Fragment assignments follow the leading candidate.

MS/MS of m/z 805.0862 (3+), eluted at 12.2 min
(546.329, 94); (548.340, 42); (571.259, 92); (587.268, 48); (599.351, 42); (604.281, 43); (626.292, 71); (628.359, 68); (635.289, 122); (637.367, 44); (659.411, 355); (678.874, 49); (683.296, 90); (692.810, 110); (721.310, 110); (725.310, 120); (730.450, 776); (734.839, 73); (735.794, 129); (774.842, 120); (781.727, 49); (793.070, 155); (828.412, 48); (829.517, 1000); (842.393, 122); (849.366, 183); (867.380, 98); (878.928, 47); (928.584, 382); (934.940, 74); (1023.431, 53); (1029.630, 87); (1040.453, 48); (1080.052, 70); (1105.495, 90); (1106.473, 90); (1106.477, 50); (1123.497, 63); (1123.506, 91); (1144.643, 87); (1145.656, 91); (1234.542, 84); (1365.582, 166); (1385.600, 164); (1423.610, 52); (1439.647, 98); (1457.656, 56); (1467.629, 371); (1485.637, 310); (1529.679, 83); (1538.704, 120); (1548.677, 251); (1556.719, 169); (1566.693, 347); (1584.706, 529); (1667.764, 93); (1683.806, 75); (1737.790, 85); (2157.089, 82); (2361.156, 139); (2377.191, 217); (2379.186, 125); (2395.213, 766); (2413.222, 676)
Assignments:
- y5, 546.33
- b11²⁺, 571.26
- b5-H2O, 587.27
- y12-NH3²⁺, 628.36
- b12²⁺, 635.29
- y6, 659.41
- y13-NH3²⁺, 678.87
- b13²⁺, 692.81
- y7, 730.45
- y8, 829.52
- b16²⁺, 842.39
- b8-NH3, 849.37
- y9, 928.58
- b10-NH3, 1023.43
- y10, 1029.63
- b10, 1040.45
- b11-H2O, 1123.50
- y11, 1144.64
- y11 13C, 1145.66
- b14-H2O, 1467.63
- b14, 1485.64
- a15, 1556.72
- b15-H2O, 1566.69
- b15, 1584.71
- b17-NH3, 1737.79
- y21, 2157.09
- prec, 2413.22
Match: QQNPHGGFSSTQDTVVALQALSK
Certainty: 90%
Other contenders: nothing close
Formula: C103H165N31O36; Monoisotopic mass: 2412.2034 Da; Mass error: +13.8 ppm; Explained intensity: 60%; Cleavages seen: 10 of 22; Precursor neutral mass: 2412.237 Da; Order not fixed by the main ion series: N3-S10, Q19-K23

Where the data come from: For digestion, trypsin was used.